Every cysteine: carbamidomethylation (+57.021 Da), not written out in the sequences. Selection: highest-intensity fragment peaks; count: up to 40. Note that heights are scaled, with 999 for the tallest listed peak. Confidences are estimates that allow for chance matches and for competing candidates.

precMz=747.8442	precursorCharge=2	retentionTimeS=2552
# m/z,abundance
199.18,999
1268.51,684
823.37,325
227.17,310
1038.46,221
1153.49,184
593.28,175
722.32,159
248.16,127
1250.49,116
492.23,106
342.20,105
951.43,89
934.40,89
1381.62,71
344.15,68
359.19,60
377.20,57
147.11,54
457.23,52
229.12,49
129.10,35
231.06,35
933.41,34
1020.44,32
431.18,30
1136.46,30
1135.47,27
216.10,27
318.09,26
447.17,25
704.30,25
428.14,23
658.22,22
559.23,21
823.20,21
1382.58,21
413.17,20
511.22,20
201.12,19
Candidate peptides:
  LLDDSQTETDETK	0.99
Elemental formula: C60H99N15O29
Bond coverage: 11 of 12
Protein: Oligopeptide ABC transporter (Binding lipoprotein) (BATR1942_03350, A0ABM5LUU7)
Residues: 480-492
Order taken from the database: none
Assignments:
| m/z | ion |
|---|---|
| 129.10 | y1-H2O |
| 147.11 | y1 |
| 199.18 | a2 |
| 201.12 | internal LD-CO |
| 216.10 | internal SQ |
| 227.17 | b2 |
| 229.12 | internal LD |
| 231.06 | internal DD |
| 248.16 | y2 |
| 318.09 | internal DDS |
| 342.20 | b3 |
| 344.15 | internal LDD |
| 359.19 | y3-H2O |
| 377.20 | y3 |
| 431.18 | internal LDDS |
| 457.23 | b4 |
| 492.23 | y4 |
| 511.22 | y9-NH3²⁺ |
| 593.28 | y5 |
| 704.30 | y6-H2O |
| 722.32 | y6 |
| 823.37 | y7 |
| 933.41 | y8-H2O |
| 934.40 | y8-NH3 |
| 951.43 | y8 |
| 1020.44 | y9-H2O |
| 1038.46 | y9 |
| 1135.47 | y10-H2O |
| 1136.46 | y10-NH3 |
| 1153.49 | y10 |
| 1250.49 | y11-H2O |
| 1268.51 | y11 |

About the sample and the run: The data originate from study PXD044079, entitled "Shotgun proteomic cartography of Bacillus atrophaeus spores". Material from Bacillus atrophaeus ATCC 9372 was analysed. The digest was prepared with trypsin. Which instrument? Q Exactive HF.